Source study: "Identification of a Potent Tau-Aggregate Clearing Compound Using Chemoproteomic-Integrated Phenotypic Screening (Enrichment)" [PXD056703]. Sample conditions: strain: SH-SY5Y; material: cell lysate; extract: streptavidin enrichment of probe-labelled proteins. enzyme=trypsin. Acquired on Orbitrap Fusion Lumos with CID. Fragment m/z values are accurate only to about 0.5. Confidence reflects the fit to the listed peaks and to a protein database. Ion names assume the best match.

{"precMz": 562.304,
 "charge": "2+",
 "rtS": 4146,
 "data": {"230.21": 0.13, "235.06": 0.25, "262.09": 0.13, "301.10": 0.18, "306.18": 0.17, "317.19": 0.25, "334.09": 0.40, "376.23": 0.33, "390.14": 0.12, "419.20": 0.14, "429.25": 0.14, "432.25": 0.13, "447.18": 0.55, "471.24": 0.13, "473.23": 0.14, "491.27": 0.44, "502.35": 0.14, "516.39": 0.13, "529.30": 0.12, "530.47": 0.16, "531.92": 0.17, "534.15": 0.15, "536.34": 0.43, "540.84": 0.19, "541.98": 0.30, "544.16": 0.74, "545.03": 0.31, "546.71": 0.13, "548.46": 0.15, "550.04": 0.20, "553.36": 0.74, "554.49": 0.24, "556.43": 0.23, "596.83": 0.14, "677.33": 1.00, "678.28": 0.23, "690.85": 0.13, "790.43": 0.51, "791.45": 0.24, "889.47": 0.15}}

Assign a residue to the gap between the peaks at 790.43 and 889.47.
The match is valine (V): gap 99.04, residue mass 99.07.

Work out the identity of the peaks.
235.06 is b2; 306.18 is a3; 334.09 is b3; 376.23 is y1; 419.20 is a4; 429.25 is b4-H2O; 447.18 is b4; 473.23 is y2-H2O; 491.27 is y2; 553.36 is precursor-H2O++; 677.33 is y3; 678.28 is y3 13C; 790.43 is y4; 791.45 is y4 13C; 889.47 is y5

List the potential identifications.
{"M(ox)SVIWDK(tmt)": 0.99}

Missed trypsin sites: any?
It has none.

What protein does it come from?
Dihydropyrimidinase-related protein 2 (DPYSL2, Q16555), residues 362 to 368 (not unique: other genes encoding it, 1).

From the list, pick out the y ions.
y1, y2, y3, y4 and y5.

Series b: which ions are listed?
b2, b3 and b4.